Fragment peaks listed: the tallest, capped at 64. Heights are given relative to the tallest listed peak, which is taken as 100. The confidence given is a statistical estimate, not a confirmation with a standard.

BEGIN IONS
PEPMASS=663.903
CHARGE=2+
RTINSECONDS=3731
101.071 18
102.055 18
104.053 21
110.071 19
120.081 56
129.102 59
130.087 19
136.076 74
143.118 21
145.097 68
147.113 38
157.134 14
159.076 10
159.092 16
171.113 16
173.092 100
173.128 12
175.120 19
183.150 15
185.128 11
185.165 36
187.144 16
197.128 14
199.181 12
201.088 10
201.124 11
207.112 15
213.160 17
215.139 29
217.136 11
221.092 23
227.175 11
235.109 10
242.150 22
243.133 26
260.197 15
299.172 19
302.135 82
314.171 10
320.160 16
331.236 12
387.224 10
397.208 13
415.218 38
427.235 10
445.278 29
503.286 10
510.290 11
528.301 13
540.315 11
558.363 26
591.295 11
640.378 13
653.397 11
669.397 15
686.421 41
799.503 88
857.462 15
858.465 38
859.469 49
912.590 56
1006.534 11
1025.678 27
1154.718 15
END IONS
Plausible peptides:
1. TAELLLQINAIK	very high, 99%
Chemical formula: C60H107N15O18
Calculated mass: 1325.7919 Da
Explained intensity: 61%
Bond coverage: 10 of 11
Measured neutral mass: 1325.791 Da
Residues the ladder does not order: T1-A2
Peak assignments:
  173.092 b2
  799.503 y7
  302.135 b3
  145.097 a2
  129.102 y1-H2O
  912.590 y8
  686.421 y6
  147.113 y1
  415.218 b4
  215.139 int(EL-CO)
  445.278 y4
  1025.678 y9
  558.363 y5
  243.133 int(EL)
  242.150 int(LQ)
  130.087 y1-NH3
  299.172 int(INA)
  101.071 Imm-Q
  102.055 Imm-E
  260.197 y2
  1154.718 y10
  669.397 y6-NH3
  157.134 int(AI-CO)
  528.301 b5
  397.208 b4-H2O
  331.236 y3
  199.181 int(LL-CO)
  227.175 int(LL)
  185.128 int(AI)
  510.290 b5-H2O
  201.088 int(AE)
  314.171 int(AEL)
  387.224 a4

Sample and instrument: In terms of species, the sample is from Maribacter sp. MAR_2009_72. Experimental condition: strain: MAR_2009_72 (DSM 29384); material: cells; medium: HaHa_100V with 0.3 g/L casamino acids; treatment: galactose; dose: 2 g/L; time: harvest at OD600 0.25. The proteins had been digested by trypsin. Tandem mass spectra were obtained on Q Exactive HF by means of HCD fragmentation.